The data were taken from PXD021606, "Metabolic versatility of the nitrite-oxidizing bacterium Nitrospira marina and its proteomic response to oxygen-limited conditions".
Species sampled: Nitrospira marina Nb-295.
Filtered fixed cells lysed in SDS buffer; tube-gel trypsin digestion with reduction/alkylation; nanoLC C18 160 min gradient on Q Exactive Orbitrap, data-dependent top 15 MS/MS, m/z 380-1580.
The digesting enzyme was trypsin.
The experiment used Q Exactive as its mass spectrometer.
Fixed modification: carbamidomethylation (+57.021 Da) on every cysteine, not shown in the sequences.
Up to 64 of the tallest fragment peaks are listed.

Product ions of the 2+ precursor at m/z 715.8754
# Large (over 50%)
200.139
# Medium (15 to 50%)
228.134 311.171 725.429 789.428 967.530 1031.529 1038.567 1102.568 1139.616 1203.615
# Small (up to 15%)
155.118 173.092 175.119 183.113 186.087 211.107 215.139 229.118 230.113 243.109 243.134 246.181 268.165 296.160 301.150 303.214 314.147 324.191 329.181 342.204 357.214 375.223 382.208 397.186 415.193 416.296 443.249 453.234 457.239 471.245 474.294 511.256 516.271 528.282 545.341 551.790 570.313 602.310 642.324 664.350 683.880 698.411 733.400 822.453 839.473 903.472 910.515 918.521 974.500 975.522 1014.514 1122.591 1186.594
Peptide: NITAGANPM[Oxidation]EIKR
Estimated probability: 0.99
Mods: oxidation on M9
Error: +1.0 ppm
Intensity explained: 84%
Backbone bonds with an ion: 10 of 12
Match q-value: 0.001
Source protein: Chaperonin GroEL (groEL, A0A0K2G9S5)
Measured neutral mass: 1429.736 Da
Order not shown by the fragments: N1-I2, P8-M9
Peak labels: 175.119 = y_1 | 303.214 = y_2 | 416.296 = y_3 | 545.341 = y_4 | 789.428 = y_6 | 903.472 = y_7 | 974.500 = y_8 | 1031.529 = y_9 | 516.271 = y_9 2+ | 1102.568 = y_10 | 551.790 = y_10 2+ | 1203.615 = y_11 | 602.310 = y_11 2+ | 228.134 = b_2 | 329.181 = b_3 | 457.239 = b_5 | 528.282 = b_6 | 642.324 = b_7 | 725.429 = y_6-CH4SO | 839.473 = y_7-CH4SO | 910.515 = y_8-CH4SO | 967.530 = y_9-CH4SO | 1014.514 = y_9-NH3 | 1038.567 = y_10-CH4SO | 1139.616 = y_11-CH4SO | 1186.594 = y_11-NH3 | 570.313 = y_11-CH4SO 2+ | 211.107 = b_2-NH3 | 311.171 = b_3-H2O | 382.208 = b_4-H2O | 511.256 = b_6-NH3 | 200.139 = a_2 | 683.880 = precursor-CH4SO 2+ | 173.092 = internal TA | 186.087 = internal AN | 215.139 = internal IT | 230.113 = internal TAG | 243.109 = internal GAN | 243.134 = internal EI | 301.150 = internal TAGA | 314.147 = internal AGAN